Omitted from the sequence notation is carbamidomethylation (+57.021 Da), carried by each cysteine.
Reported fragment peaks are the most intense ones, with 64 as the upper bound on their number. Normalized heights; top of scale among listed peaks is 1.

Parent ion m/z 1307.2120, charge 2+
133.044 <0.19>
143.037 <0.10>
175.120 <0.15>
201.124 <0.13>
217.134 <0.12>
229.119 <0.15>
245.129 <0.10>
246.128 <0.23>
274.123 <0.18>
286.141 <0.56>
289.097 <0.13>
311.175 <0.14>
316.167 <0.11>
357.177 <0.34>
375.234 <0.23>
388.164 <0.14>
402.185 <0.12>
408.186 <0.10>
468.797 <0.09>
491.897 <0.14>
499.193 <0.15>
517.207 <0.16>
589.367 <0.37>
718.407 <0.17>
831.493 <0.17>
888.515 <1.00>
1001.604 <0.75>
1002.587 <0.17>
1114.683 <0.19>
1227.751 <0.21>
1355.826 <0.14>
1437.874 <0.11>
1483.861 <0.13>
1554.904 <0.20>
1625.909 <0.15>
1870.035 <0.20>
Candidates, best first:
1. DLGACLNPFAAQQLLLGLETLSLR | confident
Bond coverage: 16 of 23
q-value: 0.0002
Species: Neurospora crassa
Fragment ions:
133.044 immonium C(cam)
175.120 y1
201.124 a2
217.134 internal PF-CO
229.119 b2
245.129 internal PF
246.128 internal CL-CO
274.123 internal CL
286.141 b3
289.097 internal GAC
316.167 internal PFA
357.177 b4
375.234 y3
388.164 internal CLN
499.193 b5-H2O
517.207 b5
589.367 y5
718.407 y6
831.493 y7
888.515 y8
1001.604 y9
1114.683 y10
1227.751 y11
1355.826 y12
1483.861 y13
1554.904 y14

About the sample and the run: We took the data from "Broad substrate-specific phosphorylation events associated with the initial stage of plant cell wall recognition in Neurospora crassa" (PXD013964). The sample derives from Neurospora crassa. Sample details: strain: FGSC 2489; genotype: wild type; medium: Vogel's salts, pre-grown on 2% sucrose; treatment: cellobiose; dose: 0.5%; time: 2 minute. The protein sample was treated with trypsin for digestion. Measurements were performed with Q Exactive as the instrument.